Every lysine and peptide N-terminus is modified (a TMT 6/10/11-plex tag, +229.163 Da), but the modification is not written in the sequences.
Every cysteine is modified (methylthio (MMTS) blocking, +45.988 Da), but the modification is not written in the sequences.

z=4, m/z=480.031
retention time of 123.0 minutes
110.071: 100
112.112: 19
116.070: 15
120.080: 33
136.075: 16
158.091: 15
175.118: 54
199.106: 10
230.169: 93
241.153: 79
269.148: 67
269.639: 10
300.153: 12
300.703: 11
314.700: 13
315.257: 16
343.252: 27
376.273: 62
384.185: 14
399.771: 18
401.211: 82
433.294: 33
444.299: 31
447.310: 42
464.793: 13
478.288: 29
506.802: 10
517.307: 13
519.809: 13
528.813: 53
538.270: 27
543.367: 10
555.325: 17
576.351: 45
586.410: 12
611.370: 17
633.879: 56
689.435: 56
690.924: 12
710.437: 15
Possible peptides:
1. LREVVETPLLHPER (secure, 99%)
Mods: only the fixed ones
Calculated monoisotopic mass: 1916.1046 Da
Explained intensity: 51%
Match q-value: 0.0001
Neutral mass: 1916.095 Da
Residues whose order the peaks leave open: R2-E3, V4-E6, P8-L9, P12-E13
Explained peaks: 110.071 -> H immonium, 158.091 -> y1-NH3, 175.118 -> y1, 199.106 -> internal TP, 230.169 -> intact tag, 269.639 -> y4++, 314.700 -> b3++, 315.257 -> a1, 343.252 -> b1, 384.185 -> y3-NH3, 401.211 -> y3, 478.288 -> b6++, 519.809 -> b7-H2O++, 528.813 -> b7++, 538.270 -> y4, 611.370 -> b3-NH3, 633.879 -> b9++, 710.437 -> b4-NH3

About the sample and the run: Species listed for the study: Mus musculus and Rattus norvegicus. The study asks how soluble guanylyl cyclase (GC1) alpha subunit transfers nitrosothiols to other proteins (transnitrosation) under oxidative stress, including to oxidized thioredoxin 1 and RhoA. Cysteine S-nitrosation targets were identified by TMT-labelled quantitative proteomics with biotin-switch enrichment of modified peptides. The protease here was trypsin. For these measurements the instrument was Q Exactive HF.